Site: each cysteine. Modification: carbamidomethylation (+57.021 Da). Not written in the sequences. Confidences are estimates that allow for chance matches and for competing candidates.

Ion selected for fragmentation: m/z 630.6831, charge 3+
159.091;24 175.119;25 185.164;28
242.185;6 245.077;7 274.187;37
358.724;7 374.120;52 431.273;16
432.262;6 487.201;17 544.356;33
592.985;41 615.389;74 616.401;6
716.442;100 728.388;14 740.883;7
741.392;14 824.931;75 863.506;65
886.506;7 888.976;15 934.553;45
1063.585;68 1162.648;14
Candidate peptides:
- IKDEELVEAFTALQKR 75%
- LKDEELVEAFTALQKR 25%
Precursor neutral mass: 1889.027 Da
Matched peaks (best match): y1 = 175.119, y3 = 431.273, y4 = 544.356, y5 = 615.389, y6 = 716.442, y6^2 = 358.724, y7 = 863.506, y7^2 = 432.262, y8 = 934.553, y9 = 1063.585, y10 = 1162.648, y14^2 = 824.931, y15^2 = 888.976, y15^3 = 592.985, b2 = 242.185, b6 = 728.388, int. DE = 245.077, int. DEE = 374.120, int. DEEL = 487.201

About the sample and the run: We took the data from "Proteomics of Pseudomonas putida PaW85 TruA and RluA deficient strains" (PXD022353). Sample origin: Pseudomonas putida KT2440. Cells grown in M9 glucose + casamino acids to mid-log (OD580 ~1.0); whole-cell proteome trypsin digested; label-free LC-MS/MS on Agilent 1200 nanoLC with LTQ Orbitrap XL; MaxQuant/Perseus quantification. Recorded for this sample: strain: PaW85 (KT2440 isogenic); material: whole cells; genotype: rluA deletion; medium: M9 glucose + casamino acids; time: mid-log phase. enzyme=trypsin. The peptides were measured on LTQ Orbitrap XL.